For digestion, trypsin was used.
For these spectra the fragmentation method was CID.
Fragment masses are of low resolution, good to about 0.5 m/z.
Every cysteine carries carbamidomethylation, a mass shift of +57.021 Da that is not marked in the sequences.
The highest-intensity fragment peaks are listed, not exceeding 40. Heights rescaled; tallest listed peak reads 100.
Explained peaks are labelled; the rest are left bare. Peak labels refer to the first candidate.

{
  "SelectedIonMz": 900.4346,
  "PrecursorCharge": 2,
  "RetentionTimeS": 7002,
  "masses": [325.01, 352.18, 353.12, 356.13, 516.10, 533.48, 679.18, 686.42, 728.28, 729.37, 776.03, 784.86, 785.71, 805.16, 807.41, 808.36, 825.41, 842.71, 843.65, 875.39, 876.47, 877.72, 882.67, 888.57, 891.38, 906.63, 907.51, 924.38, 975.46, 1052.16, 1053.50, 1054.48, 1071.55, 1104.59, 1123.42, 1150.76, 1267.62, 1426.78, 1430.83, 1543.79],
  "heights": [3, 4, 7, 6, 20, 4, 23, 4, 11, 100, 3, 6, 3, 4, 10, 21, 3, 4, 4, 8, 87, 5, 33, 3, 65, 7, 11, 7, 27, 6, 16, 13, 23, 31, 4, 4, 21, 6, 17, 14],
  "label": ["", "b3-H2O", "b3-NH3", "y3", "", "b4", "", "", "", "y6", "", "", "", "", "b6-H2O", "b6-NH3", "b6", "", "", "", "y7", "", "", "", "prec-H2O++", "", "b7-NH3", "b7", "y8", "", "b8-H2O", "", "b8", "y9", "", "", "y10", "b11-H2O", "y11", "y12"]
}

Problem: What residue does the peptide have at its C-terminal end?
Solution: Arginine (R).

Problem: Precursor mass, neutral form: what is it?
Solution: The calculation (m/z − 1.00728) × 2 returns 1798.855 Da.

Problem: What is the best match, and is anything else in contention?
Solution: QQIYYEVFPFEGNR(+10.01)
Posterior probability: 99%

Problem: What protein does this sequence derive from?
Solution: Haloacid dehalogenase-like hydrolase (NWMN_2054, A0A0H3K9Q4), residues 99 to 112.

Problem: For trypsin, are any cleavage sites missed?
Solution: There are none.